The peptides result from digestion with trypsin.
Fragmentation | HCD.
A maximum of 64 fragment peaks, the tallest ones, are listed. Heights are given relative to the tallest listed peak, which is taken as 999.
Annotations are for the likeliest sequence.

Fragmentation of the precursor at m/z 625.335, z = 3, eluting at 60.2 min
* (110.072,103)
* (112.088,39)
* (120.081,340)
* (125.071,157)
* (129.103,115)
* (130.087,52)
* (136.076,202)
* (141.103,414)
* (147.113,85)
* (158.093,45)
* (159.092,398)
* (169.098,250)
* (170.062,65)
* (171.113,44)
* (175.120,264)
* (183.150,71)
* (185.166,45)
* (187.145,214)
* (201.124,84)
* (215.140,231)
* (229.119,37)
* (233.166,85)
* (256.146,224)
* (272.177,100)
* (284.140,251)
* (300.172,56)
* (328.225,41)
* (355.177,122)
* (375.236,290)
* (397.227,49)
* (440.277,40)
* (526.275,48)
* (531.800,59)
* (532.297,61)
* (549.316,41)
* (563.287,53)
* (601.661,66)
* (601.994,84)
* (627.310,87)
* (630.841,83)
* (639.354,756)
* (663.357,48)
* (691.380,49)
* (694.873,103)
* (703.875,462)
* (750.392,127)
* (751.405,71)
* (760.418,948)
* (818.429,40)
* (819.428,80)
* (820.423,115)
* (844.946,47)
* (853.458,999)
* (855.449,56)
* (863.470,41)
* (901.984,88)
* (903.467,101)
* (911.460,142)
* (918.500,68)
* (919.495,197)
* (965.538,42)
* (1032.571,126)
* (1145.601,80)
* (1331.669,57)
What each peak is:
m/z 175.12: y_1
m/z 375.24: y_3
m/z 911.46: y_9
m/z 639.35: y_12^2
m/z 703.88: y_13^2
m/z 760.42: y_14^2
m/z 853.46: y_15^2
m/z 901.98: y_16^2
m/z 601.66: y_16^3
m/z 169.10: b_2
m/z 355.18: b_3
m/z 750.39: b_14^2
m/z 158.09: y_1-NH3
m/z 630.84: y_12-NH3^2
m/z 694.87: y_13-H2O^2
m/z 751.41: y_14-H2O^2
m/z 844.95: y_15-NH3^2
m/z 141.10: a_2
m/z 171.11: int(GL)
m/z 201.12: int(LS)
m/z 229.12: int(LD)
m/z 256.15: int(PW-CO)
m/z 272.18: int(WL-CO)
m/z 284.14: int(PW)
m/z 300.17: int(WL)
m/z 397.23: int(PWL)
m/z 112.09: Imm-R-NH3
m/z 159.09: Imm-W
m/z 601.99: y_16^3 13C
Rank 1: APWLEPLRGPN[-17.0265]GLDLSR [likely]
Observed mass: 1872.983 Da